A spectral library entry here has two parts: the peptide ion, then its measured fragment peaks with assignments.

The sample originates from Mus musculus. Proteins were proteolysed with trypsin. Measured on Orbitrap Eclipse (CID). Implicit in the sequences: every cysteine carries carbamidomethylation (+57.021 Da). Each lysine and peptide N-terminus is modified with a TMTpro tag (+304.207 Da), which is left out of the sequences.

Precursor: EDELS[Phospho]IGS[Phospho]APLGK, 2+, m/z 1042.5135
429.291	1	?
451.319	4	y1
508.340	2	y2
530.273	1	?
549.283	3	b2
678.325	2	b3
686.286	2	?
718.477	9	y4
750.466	3	?
789.514	4	y5
791.410	4	b4
837.499	2	?
858.535	1	y6-98
860.430	2	b5-98
915.559	4	y7-98
935.529	10	?
944.535	100	?
953.541	4	?
973.514	6	b6-98
975.507	1	?
1009.807	1	?
1010.147	2	?
1013.534	2	y7
1024.496	1	?
1025.924	1	?
1028.639	1	y8-98
1097.662	1	?
1099.558	3	?
1126.618	1	y8
1128.508	1	b7
1144.688	2	?
1170.594	4	?
1195.637	2	y9-98
1197.533	2	b8-98
1268.571	7	b9-98
1282.729	1	?
1289.575	1	?
1293.620	1	y9
1298.587	1	?
1299.082	2	?
1308.727	1	y10-98
1334.536	1	?
1339.790	1	?
1419.751	2	?
1437.762	2	y11-98
1451.124	2	?
1451.462	2	?
1451.783	2	?
Confidence in the match: 99%

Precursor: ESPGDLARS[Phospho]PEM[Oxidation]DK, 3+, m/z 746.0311
388.288	5	?
434.257	7	b1
451.320	45	y1
506.261	9	?
507.264	21	?
521.289	4	b2
565.811	5	b8^2
566.347	4	y2
580.363	6	?
600.321	25	?
648.407	12	?
649.310	6	b9^2
674.864	9	y9-98^2
675.365	9	b4
686.365	8	?
688.394	4	?
692.040	43	?
692.375	100	?
693.006	5	?
697.398	69	?
697.567	6	?
698.376	7	?
702.446	7	?
717.600	4	?
719.026	4	?
719.376	8	?
719.712	18	?
721.812	16	?
722.063	10	?
723.854	12	y9^2
724.355	17	y9^2 iso1
724.704	32	precursor-64^3
725.037	71	precursor-64^3 iso1
725.656	8	?
728.416	11	?
734.315	5	?
737.377	5	?
779.545	5	?
779.746	8	?
779.945	10	?
790.390	27	b5
805.353	8	?
805.554	19	?
805.754	14	?
844.899	6	?
853.422	4	?
853.912	5	?
875.478	6	y5-64
893.389	5	b13^2
893.891	11	b13^2 iso1
901.471	4	?
901.973	6	?
939.478	17	y5
945.421	10	?
945.672	12	?
957.484	5	?
957.990	6	?
959.495	6	?
974.429	7	?
980.983	4	?
983.491	5	?
989.489	13	?
1038.479	4	?
1041.475	6	?
Confidence in the match: 99%

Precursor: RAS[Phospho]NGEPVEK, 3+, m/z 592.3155
181.576	3	?
301.190	3	b3-98^2
305.214	1	tag ion
358.211	4	b4-98^2
386.722	2	b5-98^2
388.287	2	?
388.745	7	y4^2
435.711	4	b5^2
437.246	3	?
442.733	2	?
451.244	28	b6-98^2
451.319	11	y1
460.249	2	?
486.235	6	?
491.227	2	b6-18^2
491.721	3	b6-17^2
499.731	2	?
499.771	1	b7-98^2
500.232	100	b6^2
523.669	1	?
524.279	2	?
527.305	2	?
527.609	2	?
533.326	1	?
543.813	9	?
548.310	1	?
549.302	2	b8-98^2
549.805	2	b8-98^2 iso1
553.653	5	?
553.985	13	?
565.660	3	?
565.995	5	?
568.291	1	?
576.529	1	?
576.780	3	?
580.362	12	y2
583.673	1	?
583.775	2	?
584.181	2	?
586.311	3	precursor-18^3
586.646	4	precursor-17^3
601.374	1	b3-98
613.826	2	b9-98^2
622.831	2	?
662.814	3	b9^2
663.314	4	b9^2 iso1
679.429	1	y3
752.410	1	?
758.413	5	?
758.476	2	y4-18
758.915	10	?
760.921	8	?
761.423	12	?
761.925	12	?
775.479	2	?
776.482	77	y4
807.902	3	?
809.909	2	?
810.411	3	?
901.479	3	b6-98
905.524	1	y5
962.548	1	y6
999.456	4	b6
1076.585	1	y7
Confidence in the match: 99%

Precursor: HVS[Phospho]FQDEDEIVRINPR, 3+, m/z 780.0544
351.726	7	?
434.279	14	y7^2
442.273	19	b1
451.319	23	?
489.796	8	y8-18^2
498.801	100	y8^2
500.762	9	b6-98^2
506.260	71	?
541.341	15	b2
556.314	26	y9^2
566.347	17	?
584.270	26	?
610.364	9	b3-98
611.830	21	y10-18^2
620.835	82	y10^2
622.797	15	b8-98^2
638.374	7	y5-17
687.319	19	b9-98^2
695.389	7	?
721.897	11	?
726.850	7	?
730.846	9	?
730.907	41	?
731.352	16	?
732.720	7	?
737.443	15	y6-17
751.123	8	?
751.376	16	?
753.398	22	?
755.375	37	?
755.628	53	?
761.884	9	?
762.215	28	?
765.374	8	?
768.866	8	?
770.891	34	?
815.912	20	y13^2
833.617	9	?
850.424	27	y14-98^2
862.370	9	?
871.445	13	b12-98^2
899.958	32	y15-98^2
927.986	6	b13-98^2
955.464	8	?
958.448	7	?
968.487	15	?
982.106	8	?
985.008	34	b14-98^2
996.595	15	y8
1000.517	48	b6-98
1006.009	16	?
1018.527	7	?
1020.481	7	?
1025.121	11	?
1031.514	11	?
1032.015	15	?
1033.522	13	?
1034.019	23	?
1040.023	34	?
1040.524	92	?
1042.532	89	?
1098.499	7	b6
1129.560	11	b7-98
1244.588	43	b8-98
Confidence in the match: 99%

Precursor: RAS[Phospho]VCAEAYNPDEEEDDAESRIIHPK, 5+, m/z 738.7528
232.082	23	?
274.689	12	y2^2
342.129	5	internal-PDE
350.724	8	b4-98^2
418.160	5	?
451.319	23	y1
452.275	7	y9^3
458.143	17	?
479.728	6	b5^2
506.260	27	?
507.263	32	?
530.780	6	b7-98^2
547.369	7	?
548.372	100	y2
566.298	9	b8-98^2
577.868	6	y7^2
579.768	14	b7^2
615.286	16	b8^2
642.390	8	y8^2
647.324	5	?
647.830	9	b9-98^2
658.003	10	y14^3
677.910	14	y9^2
682.822	9	?
685.432	9	y3
689.873	8	?
695.401	6	?
695.851	5	?
696.345	5	y15^3
696.818	19	b9^2
700.049	15	?
704.850	46	b10-98^2
706.051	16	?
722.761	7	?
722.960	8	?
728.695	15	y16^3
729.862	5	?
753.839	44	b10^2
761.853	11	?
762.104	13	?
786.349	31	?
786.599	36	?
792.936	23	y11^2
810.885	7	b12-98^2
857.457	22	y12^2
859.880	13	b12^2
875.411	7	b13-98^2
883.409	7	?
884.158	9	?
911.436	7	y21^3
915.277	10	?
921.978	15	y13^2
924.400	8	b13^2
927.055	6	b21^3
932.088	8	?
964.752	24	b22^3
969.784	21	?
986.499	17	y14^2
1002.442	38	b23^3
1015.470	11	?
1048.128	9	b24^3
1061.969	5	b16-98^2
1092.538	13	y16^2
1168.473	6	b17^2
Confidence in the match: 99%